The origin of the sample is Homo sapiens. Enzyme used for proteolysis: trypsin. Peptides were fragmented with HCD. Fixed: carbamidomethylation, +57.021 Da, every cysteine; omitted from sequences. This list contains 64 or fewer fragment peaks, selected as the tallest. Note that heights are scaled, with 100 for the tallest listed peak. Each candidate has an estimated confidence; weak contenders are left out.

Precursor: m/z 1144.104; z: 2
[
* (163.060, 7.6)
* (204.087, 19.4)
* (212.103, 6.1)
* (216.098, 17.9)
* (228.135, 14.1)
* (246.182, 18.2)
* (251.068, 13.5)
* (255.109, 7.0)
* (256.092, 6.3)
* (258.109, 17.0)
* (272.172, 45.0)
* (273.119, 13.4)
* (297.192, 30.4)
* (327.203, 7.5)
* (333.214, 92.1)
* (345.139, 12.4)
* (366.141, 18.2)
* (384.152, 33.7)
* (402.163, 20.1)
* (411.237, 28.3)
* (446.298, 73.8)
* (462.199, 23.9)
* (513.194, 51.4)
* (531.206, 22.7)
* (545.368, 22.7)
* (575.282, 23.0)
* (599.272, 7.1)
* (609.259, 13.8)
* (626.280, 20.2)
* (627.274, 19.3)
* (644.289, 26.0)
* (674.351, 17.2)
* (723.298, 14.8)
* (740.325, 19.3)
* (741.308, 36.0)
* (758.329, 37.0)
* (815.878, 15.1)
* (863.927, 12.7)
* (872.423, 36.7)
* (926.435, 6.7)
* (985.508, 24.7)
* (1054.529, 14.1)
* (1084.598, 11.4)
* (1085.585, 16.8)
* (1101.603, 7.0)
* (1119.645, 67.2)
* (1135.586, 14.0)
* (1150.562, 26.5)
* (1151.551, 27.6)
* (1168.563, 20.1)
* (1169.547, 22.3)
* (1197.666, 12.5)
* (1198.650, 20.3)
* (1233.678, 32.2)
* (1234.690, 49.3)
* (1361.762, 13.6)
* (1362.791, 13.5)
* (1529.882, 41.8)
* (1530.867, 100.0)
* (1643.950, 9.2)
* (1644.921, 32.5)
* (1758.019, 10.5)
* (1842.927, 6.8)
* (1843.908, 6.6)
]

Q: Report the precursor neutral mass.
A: Result 2286.193 Da; calc: (m/z − 1.00728) × 2.

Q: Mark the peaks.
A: [(246.182, "y(2) +VK"), (333.214, "y(3) +S"), (446.298, "y(4) +I"), (545.368, "y(5) +V"), (1119.645, "y(10)"), (1233.678, "y(11) +N"), (1529.882, "y(14) +PAK"), (402.163, "b(4)"), (531.206, "b(5) +E"), (644.289, "b(6) +L"), (758.329, "b(7) +N"), (926.435, "b(9) +PA"), (1054.529, "b(10) +K"), (1168.563, "b(11) +N"), (256.092, "b(3)-H2O"), (384.152, "b(4)-H2O"), (513.194, "b(5)-H2O"), (626.280, "b(6)-H2O"), (740.325, "b(7)-H2O"), (741.308, "b(7)-NH3"), (1150.562, "b(11)-H2O"), (1135.586, "p-NH3(2+)"), (212.103, "int. NP"), (216.098, "int. SQ"), (228.135, "int. LN"), (255.109, "int. GSQ-H2O"), (258.109, "int. QE"), (273.119, "int. GSQ"), (297.192, "int. PAK"), (327.203, "int. NLV"), (345.139, "int. SQE"), (411.237, "int. NPAK"), (462.199, "int. NPSY"), (575.282, "int. PSYNL"), (674.351, "int. PSYNLV")]

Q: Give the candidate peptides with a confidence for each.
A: EGSQELNPAKNPSYNLVISVK
Probability: 99%
Competing matches: none

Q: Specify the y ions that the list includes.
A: y2, y3, y4, y5, y10, y11 and y14.

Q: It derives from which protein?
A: Cadherin-17 (CDH17, Q12864), residues 194 to 214.